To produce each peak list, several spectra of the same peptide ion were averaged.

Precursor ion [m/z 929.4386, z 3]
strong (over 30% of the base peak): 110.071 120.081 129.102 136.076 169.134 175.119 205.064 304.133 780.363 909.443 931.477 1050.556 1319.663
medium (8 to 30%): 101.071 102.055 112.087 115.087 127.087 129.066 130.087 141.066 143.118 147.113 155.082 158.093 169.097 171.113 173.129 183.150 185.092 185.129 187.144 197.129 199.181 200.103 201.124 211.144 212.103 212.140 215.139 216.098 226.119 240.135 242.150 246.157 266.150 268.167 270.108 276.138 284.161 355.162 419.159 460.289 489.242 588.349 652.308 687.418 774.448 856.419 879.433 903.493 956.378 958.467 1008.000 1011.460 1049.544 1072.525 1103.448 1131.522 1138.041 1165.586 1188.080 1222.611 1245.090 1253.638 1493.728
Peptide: M[+15.9949]GVDVM[+15.9949]EVGFPVSSPGDFESVQTIAR, secure, 99%
Elemental formula: C120H188N30O42S2 | Calculated mass: 2785.2939 Da | Matched intensity: 42% | From protein: 2-isopropylmalate synthase (leuA, P09151) | Location: 38-63 | Protein's organism: Escherichia coli
Annotation:
| m/z | ion |
|---|---|
| 175.12 | y1 |
| 246.16 | y2 |
| 460.29 | y4 |
| 588.35 | y5 |
| 687.42 | y6 |
| 774.45 | y7 |
| 903.49 | y8 |
| 1050.56 | y9 |
| 1165.59 | y10 |
| 1222.61 | y11 |
| 1319.66 | y12 |
| 1493.73 | y14 |
| 205.06 | b2 |
| 304.13 | b3 |
| 419.16 | b4 |
| 158.09 | y1-NH3 |
| 141.07 | b2-CH4SO |
| 240.14 | b3-CH4SO |
| 355.16 | b4-CH4SO |
| 276.14 | a3 |
| 266.15 | internal PVS-H2O |
| 270.11 | internal PGD |
| 284.16 | internal PVS |
| 101.07 | Q immonium |
| 102.06 | E immonium |
| 112.09 | R-NH3 immonium |
| 120.08 | F immonium |

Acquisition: The origin of the sample is Escherichia coli. The experiment used HCD for fragmentation.